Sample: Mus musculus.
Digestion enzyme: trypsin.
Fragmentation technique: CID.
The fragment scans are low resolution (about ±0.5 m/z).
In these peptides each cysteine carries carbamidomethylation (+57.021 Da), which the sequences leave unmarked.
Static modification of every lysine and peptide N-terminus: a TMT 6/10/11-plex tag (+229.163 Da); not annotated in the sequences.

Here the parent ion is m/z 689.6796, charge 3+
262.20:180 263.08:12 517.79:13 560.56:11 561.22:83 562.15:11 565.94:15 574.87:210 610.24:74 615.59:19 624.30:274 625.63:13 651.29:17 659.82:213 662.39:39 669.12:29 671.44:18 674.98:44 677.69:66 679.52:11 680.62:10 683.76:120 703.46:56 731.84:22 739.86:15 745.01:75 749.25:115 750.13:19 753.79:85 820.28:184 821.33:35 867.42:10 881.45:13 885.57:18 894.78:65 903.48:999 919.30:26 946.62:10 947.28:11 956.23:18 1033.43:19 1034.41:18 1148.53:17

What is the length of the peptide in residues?
Peptide length = 18 residues.

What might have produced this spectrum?
1. RQSSGSTTNVASTPSDSR (prob. 99%)

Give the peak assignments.
903.48 -> b16++ | 624.30 -> b10++ | 659.82 -> b11++ | 574.87 -> b9++ | 820.28 -> y8 | 262.20 -> y2 | 683.76 -> precursor-H2O+++ | 749.25 -> y7 | 753.79 -> b13++ | 561.22 -> y5 | 745.01 -> b13-H2O++ | 703.46 -> b12++ | 662.39 -> y6 | 821.33 -> y8 isotope | 919.30 -> y9 | 1033.43 -> y10 | 750.13 -> y7 isotope | 1148.53 -> b9 | 562.15 -> y5 isotope